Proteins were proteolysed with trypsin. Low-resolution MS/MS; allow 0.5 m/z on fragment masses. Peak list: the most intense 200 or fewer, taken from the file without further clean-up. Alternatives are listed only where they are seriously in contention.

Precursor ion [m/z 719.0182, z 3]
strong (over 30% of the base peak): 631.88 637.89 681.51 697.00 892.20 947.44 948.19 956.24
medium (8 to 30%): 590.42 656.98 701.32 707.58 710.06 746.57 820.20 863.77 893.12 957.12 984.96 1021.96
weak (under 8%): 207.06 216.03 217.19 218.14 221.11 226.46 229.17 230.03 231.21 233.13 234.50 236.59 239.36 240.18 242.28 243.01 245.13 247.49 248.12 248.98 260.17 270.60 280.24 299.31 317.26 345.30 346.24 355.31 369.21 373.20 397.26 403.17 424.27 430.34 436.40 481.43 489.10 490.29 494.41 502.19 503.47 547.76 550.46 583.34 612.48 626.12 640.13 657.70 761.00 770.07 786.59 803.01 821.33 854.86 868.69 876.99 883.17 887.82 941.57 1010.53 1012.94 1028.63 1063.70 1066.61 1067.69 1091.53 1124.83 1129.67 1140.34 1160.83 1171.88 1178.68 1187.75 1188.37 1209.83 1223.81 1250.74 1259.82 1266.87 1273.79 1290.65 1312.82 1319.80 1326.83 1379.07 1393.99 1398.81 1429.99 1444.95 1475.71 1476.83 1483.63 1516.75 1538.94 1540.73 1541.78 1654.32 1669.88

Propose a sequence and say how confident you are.
IMQGSFVNVNGHQC[Carbamidomethyl]EVIGR[Label:13C(6)15N(4)] (very high)

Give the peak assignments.
mz,ion
583.34,y5
590.42,y10^2+
640.13,y11^2+ +V
697.00,y12^2+ +N
746.57,y13^2+ +V
820.20,y14^2+ +F
863.77,y15^2+ +S
892.20,y16^2+ +G
956.24,y17^2+ +Q
637.89,y17^3+
1021.96,y18^2+ +M
681.51,y18^3+
245.13,b2 +IM
373.20,b3 +Q
883.17,y16-18^2+
217.19,a2
947.44,y17-18^2+ or y17-17^2+